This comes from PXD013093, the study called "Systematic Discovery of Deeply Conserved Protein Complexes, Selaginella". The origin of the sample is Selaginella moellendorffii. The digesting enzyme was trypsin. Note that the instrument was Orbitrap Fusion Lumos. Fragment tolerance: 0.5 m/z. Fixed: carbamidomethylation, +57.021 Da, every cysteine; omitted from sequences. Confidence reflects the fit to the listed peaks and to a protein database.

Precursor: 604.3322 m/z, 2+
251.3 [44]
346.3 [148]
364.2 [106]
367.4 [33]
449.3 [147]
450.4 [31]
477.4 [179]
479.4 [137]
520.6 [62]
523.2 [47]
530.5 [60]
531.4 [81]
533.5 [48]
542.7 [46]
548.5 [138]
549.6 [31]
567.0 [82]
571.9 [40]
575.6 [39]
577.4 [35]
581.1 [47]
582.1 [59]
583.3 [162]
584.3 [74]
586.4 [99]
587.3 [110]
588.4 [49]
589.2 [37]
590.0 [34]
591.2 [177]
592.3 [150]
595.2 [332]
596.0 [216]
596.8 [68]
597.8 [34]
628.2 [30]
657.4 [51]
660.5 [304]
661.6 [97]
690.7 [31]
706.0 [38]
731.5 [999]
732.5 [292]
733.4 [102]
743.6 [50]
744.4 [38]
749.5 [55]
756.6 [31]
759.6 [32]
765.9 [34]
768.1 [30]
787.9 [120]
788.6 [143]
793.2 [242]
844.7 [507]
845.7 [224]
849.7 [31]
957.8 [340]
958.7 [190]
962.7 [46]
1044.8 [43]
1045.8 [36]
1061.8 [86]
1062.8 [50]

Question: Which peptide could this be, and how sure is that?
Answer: YSLLAEDGIVK - 99%

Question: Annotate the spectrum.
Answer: 731.5 (y7), 844.7 (y8), 957.8 (y9), 595.2 (prec-H2O++), 660.5 (y6), 732.5 (y7 13C), 845.7 (y8 13C), 958.7 (y9 13C), 477.4 (b4), 346.3 (b3-H2O), 449.3 (a4), 548.5 (b5), 479.4 (y9++), 364.2 (b3), 661.6 (y6 13C), 1061.8 (b10), 531.4 (y5), 530.5 (b5-H2O), 1062.8 (b10 13C), 962.7 (b9), 251.3 (b2), 1044.8 (y10), 1045.8 (y10 13C), 849.7 (b8), 549.6 (b5 13C)

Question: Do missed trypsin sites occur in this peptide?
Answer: No, none.

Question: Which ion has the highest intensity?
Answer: Peak m/z 731.5 -> y7: the last 7 residues (AEDGIVK), charge 1+.

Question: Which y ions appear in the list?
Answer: y5, y6, y7, y8, y9 and y10.

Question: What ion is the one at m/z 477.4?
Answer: m/z 477.4 is due to b4, that is, the first 4 residues (YSLL), charge 1+.